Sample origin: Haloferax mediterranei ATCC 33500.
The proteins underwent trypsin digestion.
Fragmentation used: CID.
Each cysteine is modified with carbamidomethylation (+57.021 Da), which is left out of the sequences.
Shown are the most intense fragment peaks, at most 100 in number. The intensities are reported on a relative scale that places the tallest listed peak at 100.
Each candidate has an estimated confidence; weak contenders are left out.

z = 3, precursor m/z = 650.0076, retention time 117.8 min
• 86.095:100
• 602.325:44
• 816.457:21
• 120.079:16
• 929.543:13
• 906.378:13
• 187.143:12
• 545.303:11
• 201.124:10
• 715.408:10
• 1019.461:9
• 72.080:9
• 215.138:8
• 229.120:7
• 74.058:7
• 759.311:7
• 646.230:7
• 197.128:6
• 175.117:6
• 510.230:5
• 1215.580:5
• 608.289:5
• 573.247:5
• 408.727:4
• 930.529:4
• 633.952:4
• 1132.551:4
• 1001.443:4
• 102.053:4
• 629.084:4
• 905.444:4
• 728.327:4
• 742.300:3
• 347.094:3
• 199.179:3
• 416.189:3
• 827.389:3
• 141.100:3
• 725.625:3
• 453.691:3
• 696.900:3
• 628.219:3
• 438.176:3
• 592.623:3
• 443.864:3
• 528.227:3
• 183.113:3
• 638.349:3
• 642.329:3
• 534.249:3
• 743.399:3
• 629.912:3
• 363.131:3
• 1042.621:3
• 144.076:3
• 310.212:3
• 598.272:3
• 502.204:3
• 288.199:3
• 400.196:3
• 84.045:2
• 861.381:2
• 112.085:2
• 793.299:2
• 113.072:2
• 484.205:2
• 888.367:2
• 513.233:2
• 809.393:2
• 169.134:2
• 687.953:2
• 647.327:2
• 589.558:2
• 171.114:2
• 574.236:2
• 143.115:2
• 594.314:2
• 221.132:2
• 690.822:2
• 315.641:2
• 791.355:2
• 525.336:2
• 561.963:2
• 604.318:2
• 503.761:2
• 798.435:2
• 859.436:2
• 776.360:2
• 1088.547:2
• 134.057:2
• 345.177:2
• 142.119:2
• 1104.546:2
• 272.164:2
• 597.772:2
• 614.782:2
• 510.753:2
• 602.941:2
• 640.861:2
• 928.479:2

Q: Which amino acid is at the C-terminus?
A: R, that is, arginine.

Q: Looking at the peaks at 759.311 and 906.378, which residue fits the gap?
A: The difference is 147.067, which corresponds to phenylalanine (F), residue mass 147.068.

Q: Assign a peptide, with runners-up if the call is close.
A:
1) LDASDAGEFLITLGEQLR [firm, 99%]

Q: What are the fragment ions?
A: 175.117 y1; 288.199 y2; 545.303 y4; 602.325 y5; 715.408 y6; 816.457 y7; 408.727 y7^2; 929.543 y8; 1042.621 y9; 229.120 b2; 573.247 b6; 759.311 b8; 906.378 b9; 1019.461 b10; 1132.551 b11; 798.435 y7-18; 484.205 b5-18; 888.367 b9-18; 1001.443 b10-18; 1215.580 b12-18; 201.124 a2; 272.164 a3; 1104.546 a11; 171.114 int. LG; 187.143 int. IT-28; 197.128 int. IT-18; 215.138 int. IT; 74.058 imm. T; 84.045 imm. E-18; 86.095 imm. L/I; 102.053 imm. E; 120.079 imm. F